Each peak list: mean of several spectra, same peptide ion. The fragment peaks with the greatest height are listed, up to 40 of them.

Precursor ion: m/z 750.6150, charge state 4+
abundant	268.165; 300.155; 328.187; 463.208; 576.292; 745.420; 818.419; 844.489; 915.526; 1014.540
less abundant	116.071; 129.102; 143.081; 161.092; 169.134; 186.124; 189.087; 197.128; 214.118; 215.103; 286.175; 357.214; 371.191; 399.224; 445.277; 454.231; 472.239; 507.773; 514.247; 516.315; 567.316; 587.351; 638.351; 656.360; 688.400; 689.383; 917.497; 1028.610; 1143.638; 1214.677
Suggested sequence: STM[Oxidation]AAEEIKELC[Carbamidomethyl]QNHNIPVELIQC[Carbamidomethyl]R
Probability correct: 0.90
Formula: C124H207N37O43S3
Calculated mass: 2998.4311 Da
Residues whose order the peaks leave open: S1-T2, M3-I17, P18-V19, Q23-R25
Peak labels: 1014.540 y8 | 463.208 y3 | 818.419 y6 | 576.292 y4 | 689.383 y5 | 161.092 a2 | 189.087 b2 | 507.773 y8^2

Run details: Organism: Escherichia coli. The fragmentation method was HCD.